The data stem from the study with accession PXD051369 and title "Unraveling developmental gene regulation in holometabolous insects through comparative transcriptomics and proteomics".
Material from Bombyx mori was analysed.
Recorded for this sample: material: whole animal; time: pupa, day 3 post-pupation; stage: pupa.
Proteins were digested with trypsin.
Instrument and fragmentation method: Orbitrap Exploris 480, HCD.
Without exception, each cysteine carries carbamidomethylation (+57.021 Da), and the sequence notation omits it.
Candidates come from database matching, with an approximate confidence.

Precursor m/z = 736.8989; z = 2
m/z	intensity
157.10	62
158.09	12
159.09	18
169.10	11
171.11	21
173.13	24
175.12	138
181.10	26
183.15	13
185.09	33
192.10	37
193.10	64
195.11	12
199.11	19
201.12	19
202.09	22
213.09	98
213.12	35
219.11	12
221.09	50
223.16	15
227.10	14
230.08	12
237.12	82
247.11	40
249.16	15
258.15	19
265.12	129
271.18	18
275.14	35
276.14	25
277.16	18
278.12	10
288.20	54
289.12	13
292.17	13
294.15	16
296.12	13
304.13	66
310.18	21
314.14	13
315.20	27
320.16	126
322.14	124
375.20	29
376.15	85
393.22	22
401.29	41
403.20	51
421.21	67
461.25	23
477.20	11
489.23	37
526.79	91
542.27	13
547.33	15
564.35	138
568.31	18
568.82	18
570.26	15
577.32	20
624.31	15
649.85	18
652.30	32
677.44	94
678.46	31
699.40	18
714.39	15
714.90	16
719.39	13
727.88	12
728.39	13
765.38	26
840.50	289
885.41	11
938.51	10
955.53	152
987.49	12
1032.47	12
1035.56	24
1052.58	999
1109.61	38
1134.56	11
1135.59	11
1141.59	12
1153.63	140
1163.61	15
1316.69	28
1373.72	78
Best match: VGYTPDYIYLLR - good, 90%
Modifications: none; Theoretical neutral mass: 1471.7711 Da; Precursor mass error: +8.2 ppm; Share of listed intensity explained: 83%; Backbone bonds with an ion: 11 of 11; Protein match: Clathrin heavy chain (100233163, B7XFU6); Location: 514-525; Neutral mass: 1471.783 Da; Order not fixed by the main ion series: none
Annotated peaks: 175.12 [y1] | 288.20 [y2] | 401.29 [y3] | 564.35 [y4] | 677.44 [y5] | 840.50 [y6] | 955.53 [y7] | 1052.58 [y8] | 526.79 [y8 2+] | 1153.63 [y9] | 577.32 [y9 2+] | 1316.69 [y10] | 1373.72 [y11] | 157.10 [b2] | 320.16 [b3] | 421.21 [b4] | 158.09 [y1-NH3] | 271.18 [y2-NH3] | 547.33 [y4-NH3] | 938.51 [y7-NH3] | 1035.56 [y8-NH3] | 568.31 [y9-H2O 2+] | 649.85 [y10-H2O 2+] | 403.20 [b4-H2O] | 292.17 [a3] | 727.88 [prec-H2O 2+] | 728.39 [prec-NH3 2+] | 171.11 [internal-TP-CO] | 181.10 [internal-TP-H2O] | 185.09 [internal-PD-CO] | 193.10 [internal-GY-CO] | 199.11 [internal-TP] | 213.09 [internal-PD] | 221.09 [internal-GY] | 237.12 [internal-YT-CO] | 247.11 [internal-YT-H2O] | 249.16 [internal-YI-CO] | 265.12 [internal-YT] | 277.16 [internal-YI] | 296.12 [internal-TPD-H2O] | 304.13 [internal-GYT-H2O] | 314.14 [internal-TPD] | 322.14 [internal-GYT] | 376.15 [internal-PDY] | 477.20 [internal-YTPD] | 489.23 [internal-PDYI] | 652.30 [internal-PDYIY] | 765.38 [internal-PDYIYL] | 568.82 [y9-H2O 2+ isotope]